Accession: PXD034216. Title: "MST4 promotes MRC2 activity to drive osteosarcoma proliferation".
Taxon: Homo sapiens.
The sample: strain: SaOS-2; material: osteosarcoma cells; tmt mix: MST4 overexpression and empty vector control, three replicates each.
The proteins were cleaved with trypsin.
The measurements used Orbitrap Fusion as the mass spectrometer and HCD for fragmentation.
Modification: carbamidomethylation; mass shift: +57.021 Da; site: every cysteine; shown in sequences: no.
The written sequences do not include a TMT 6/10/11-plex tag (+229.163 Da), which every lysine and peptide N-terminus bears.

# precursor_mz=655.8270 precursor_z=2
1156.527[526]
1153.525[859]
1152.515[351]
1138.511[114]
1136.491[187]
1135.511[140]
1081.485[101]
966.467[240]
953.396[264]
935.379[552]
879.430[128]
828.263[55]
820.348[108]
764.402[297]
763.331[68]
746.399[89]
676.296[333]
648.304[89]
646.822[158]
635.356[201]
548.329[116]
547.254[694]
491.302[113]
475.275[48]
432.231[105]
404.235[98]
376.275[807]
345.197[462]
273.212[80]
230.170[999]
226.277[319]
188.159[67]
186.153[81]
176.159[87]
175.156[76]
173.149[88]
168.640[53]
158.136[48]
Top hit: DSDESGDK - 0.99
Mods: only the fixed ones; Molecular formula: C47[13C]8H89N11[15N]2O23; Theoretical neutral mass: 1309.6403 Da; Share of listed intensity explained: 61%; Bonds covered: 7 of 7; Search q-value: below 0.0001; Protein match: Torsin-1A-interacting protein 1 (TOR1AIP1, Q5JTV8); Taxon: Homo sapiens; Residues whose order the peaks leave open: none
Fragment matches: [(230.170, "cleaved tag"), (345.197, "b1"), (376.275, "y1"), (404.235, "a2"), (432.231, "b2"), (491.302, "y2"), (547.254, "b3"), (548.329, "y3"), (635.356, "y4"), (646.822, "precursor-18(2+)"), (648.304, "a4"), (676.296, "b4"), (746.399, "y5-18"), (763.331, "b5"), (764.402, "y5"), (820.348, "b6"), (879.430, "y6"), (935.379, "b7"), (966.467, "y7")]